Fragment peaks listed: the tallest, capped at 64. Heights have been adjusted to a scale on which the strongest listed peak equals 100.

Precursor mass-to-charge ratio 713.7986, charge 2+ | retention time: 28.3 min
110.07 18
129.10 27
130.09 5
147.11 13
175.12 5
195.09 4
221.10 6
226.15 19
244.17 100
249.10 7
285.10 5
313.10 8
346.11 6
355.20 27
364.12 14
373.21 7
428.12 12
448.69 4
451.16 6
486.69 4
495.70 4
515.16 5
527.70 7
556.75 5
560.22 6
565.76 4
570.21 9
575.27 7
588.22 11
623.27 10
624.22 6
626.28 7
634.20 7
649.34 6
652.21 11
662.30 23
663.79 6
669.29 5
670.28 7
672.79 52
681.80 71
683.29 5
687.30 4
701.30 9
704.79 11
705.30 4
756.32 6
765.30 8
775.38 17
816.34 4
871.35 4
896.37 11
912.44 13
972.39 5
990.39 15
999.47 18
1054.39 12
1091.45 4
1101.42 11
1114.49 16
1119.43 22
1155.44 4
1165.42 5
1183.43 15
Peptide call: [+27.9949]-M[+15.9949]HDSHLSSDEPK (90%)
Modifications: formylation on the N-terminus and oxidation on M1
Molecular formula: C57H87N17O24S
Error: -0.3 ppm
Explained intensity: 74%
Cleavages seen: 10 of 11
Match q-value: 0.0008
Protein: Excitatory amino acid transporter 2 (Slc1a2, P43006)
Protein's organism: Mus musculus
Precursor neutral mass: 1425.583 Da
Order not shown by the fragments: S8-D9
Fragment assignments:
  110.07 H immonium
  129.10 y1-H2O
  130.09 y1-NH3
  147.11 y1
  226.15 y2-H2O
  244.17 y2
  249.10 b2-CH4SO
  285.10 a2
  313.10 b2
  355.20 y3-H2O
  364.12 b3-CH4SO
  373.21 y3
  428.12 b3
  451.16 b4-CH4SO
  515.16 b4
  527.70 b9^2
  575.27 y5
  588.22 b5-CH4SO
  626.28 y11^2
  634.20 b5-H2O
  652.21 b5
  662.30 y6
  681.80 p-CH4SO^2
  701.30 b6-CH4SO
  704.79 p-H2O^2
  765.30 b6
  775.38 y7
  912.44 y8
  990.39 b9-CH4SO
  999.47 y9
  1054.39 b9
  1114.49 y10
  1119.43 b10-CH4SO
  1155.44 a10
  1165.42 b10-H2O
  1183.43 b10

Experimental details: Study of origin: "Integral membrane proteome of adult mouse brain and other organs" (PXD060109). Species of origin: Mus musculus. Digested with trypsin.